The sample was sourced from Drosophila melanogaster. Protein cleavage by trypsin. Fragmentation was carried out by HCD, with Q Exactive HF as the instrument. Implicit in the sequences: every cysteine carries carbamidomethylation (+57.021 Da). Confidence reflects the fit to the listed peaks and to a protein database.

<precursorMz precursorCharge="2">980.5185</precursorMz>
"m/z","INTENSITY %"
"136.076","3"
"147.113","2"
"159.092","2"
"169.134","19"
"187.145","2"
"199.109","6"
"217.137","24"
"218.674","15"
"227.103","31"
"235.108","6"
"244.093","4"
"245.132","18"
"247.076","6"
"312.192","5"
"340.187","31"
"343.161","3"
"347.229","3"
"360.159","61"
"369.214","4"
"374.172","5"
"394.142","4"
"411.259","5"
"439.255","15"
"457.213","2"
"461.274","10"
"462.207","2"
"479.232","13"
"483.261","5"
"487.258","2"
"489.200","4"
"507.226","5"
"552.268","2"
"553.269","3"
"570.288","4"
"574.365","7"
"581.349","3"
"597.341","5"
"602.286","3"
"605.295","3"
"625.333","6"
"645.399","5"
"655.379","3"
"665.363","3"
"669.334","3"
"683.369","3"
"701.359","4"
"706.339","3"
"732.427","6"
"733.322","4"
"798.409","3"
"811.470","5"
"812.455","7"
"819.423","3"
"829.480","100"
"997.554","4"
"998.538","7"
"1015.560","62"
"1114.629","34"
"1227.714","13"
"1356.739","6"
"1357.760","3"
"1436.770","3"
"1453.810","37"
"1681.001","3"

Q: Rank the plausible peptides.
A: LMDFPEIVWPSALNSLK
Certainty: 99%
Next best: n/a

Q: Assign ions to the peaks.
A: {"y8": 829.48, "y9": 1015.56, "b3": 360.16, "y13": 1453.81, "y10": 1114.63, "PEI internal": 340.19, "PE internal": 227.10, "a2": 217.14, "b2": 245.13, "PEIV internal": 439.26, "a4": 479.23, "y11": 1227.71, "y4": 461.27, "y5": 574.37, "y8-NH3": 812.46, "y9-NH3": 998.54, "PEIVW internal": 625.33, "MD internal": 247.08, "y7": 732.43, "PE-CO internal": 199.11, "y6": 645.40, "PSALN internal": 483.26, "b4": 507.23, "FPE internal": 374.17, "y8-H2O": 811.47, "DFPE internal": 489.20, "MDF internal": 394.14, "PSAL internal": 369.21, "PSALNS internal": 570.29, "y9-H2O": 997.55, "b6": 733.32, "y3": 347.23, "y13-NH3": 1436.77, "immonium W": 159.09, "FPEI internal": 487.26, "y1": 147.11}

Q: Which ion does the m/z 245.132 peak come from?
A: m/z 245.132 is due to b2, that is, the first 2 residues (LM), charge 1+.

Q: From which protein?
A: LD24657p (DmP29, Q9W0X3), residues 71 to 87; it is shared, with other genes numbering 1.